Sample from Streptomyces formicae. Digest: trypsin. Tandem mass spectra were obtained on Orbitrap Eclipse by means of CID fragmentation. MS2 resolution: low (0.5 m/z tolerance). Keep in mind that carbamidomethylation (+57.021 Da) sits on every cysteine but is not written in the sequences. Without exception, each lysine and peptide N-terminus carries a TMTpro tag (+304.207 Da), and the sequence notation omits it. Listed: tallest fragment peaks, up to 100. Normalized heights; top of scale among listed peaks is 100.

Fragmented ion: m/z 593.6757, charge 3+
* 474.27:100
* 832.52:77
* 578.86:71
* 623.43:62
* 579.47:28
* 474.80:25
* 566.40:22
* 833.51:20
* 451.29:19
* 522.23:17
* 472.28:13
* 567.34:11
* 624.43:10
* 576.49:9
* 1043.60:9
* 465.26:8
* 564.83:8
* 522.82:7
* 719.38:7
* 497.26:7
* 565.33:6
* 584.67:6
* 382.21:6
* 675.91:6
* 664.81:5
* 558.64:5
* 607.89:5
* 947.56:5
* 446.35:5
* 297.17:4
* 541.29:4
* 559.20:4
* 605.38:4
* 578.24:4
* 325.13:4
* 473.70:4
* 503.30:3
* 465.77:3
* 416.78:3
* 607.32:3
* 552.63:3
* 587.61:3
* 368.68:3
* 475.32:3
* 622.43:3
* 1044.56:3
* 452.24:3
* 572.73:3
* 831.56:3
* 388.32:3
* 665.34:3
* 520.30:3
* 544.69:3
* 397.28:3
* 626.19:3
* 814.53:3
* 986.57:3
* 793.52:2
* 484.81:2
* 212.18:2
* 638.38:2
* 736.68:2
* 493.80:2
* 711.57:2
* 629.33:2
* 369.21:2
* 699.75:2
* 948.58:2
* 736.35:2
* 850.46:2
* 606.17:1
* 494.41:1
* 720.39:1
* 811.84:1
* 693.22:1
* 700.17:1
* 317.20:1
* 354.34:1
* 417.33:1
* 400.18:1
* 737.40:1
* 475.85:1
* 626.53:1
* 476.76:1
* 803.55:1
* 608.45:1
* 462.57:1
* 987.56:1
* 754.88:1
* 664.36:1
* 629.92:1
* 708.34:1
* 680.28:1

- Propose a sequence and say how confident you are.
  GLDELPGGIGDK (secure, 99%)

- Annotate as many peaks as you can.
  474.27,y7++
832.52,b5
578.86,b9++
623.43,y3
566.40,y2
833.51,b5 13C
451.29,y1
624.43,y3 13C
1043.60,b8
465.26,b6++ or y7-H2O++
719.38,b4
947.56,y7
605.38,y3-H2O
607.32,b10++
1044.56,b8 13C
452.24,y1 13C
397.28,y5++
814.53,b5-H2O
986.57,b7
793.52,y5
948.58,y7 13C
720.39,b4 13C
987.56,b7 13C

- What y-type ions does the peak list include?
  y1, y2, y3, y5 and y7.

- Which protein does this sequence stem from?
  Integral membrane protein (KY5_1711, A0A291Q4V2), residues 165 to 176.

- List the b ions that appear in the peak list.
  b4, b5, b7, b8, b9 and b10.

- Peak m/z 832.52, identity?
  The ion b5 accounts for m/z 832.52: the first 5 residues (GLDEL), charge 1+.